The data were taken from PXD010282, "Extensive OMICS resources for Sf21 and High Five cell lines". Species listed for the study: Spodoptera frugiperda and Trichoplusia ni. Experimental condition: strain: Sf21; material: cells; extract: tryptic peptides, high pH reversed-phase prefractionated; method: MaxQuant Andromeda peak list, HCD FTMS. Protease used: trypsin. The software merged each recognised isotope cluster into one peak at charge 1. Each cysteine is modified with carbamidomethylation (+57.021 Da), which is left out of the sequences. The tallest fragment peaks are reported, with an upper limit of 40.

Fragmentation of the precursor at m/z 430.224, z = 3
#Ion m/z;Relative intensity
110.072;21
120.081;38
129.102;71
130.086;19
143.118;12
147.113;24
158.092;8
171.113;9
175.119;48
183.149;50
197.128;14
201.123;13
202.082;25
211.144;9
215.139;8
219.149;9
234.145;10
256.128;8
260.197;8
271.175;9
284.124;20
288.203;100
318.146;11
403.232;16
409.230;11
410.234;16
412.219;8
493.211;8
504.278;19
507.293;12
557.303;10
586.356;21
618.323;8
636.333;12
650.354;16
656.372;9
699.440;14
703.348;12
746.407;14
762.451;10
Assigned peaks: 158.092 (y1-NH3) | 175.119 (y1) | 215.139 (a2) | 271.175 (y2-NH3) | 284.124 (int PGE) | 288.203 (y2) | 403.232 (y3) | 412.219 (int KPGE) | 504.278 (y4) | 507.293 (b5-H2O) | 636.333 (b6-H2O)
Top hit: ELKPGEMTDLR [strong]
Formula: C54H93N15O19S
Calculated mass: 1287.6493 Da
Precursor neutral mass: 1287.650 Da